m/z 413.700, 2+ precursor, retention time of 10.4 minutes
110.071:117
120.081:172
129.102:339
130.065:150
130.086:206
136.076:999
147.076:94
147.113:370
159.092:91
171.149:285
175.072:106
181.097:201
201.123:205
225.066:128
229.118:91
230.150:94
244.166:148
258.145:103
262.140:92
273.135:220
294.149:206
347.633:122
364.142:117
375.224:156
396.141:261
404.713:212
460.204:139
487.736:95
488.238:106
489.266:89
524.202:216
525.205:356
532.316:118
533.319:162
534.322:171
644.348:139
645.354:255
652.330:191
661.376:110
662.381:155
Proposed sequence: SSYNLDK
How sure: near certain, 99%
Modified residues: none
Molecular formula: C35H55N9O14
Cleavages seen: 5 of 6
From protein: C-C chemokine receptor-like 2 (CCRL2, O00421)
Protein positions: 274-280
Order not shown by the fragments: none
Peak labels:
129.102  y1-H2O
130.086  y1-NH3
136.076  Y immonium
147.076  a2
147.113  y1
175.072  b2
262.140  y2
375.224  y3
489.266  y4
652.330  y5

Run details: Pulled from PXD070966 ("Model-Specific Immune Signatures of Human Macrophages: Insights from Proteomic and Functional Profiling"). The sample derives from Homo sapiens. Experimental condition: material: PBMC-derived macrophages; treatment: IFN-gamma; dose: 10 ng/mL; time: 48 h; medium: RPMI-1640 with 5% human serum and M-CSF. Proteins were subjected to digestion with trypsin. Instrument used: Orbitrap Exploris 480. Fragmentation used: HCD.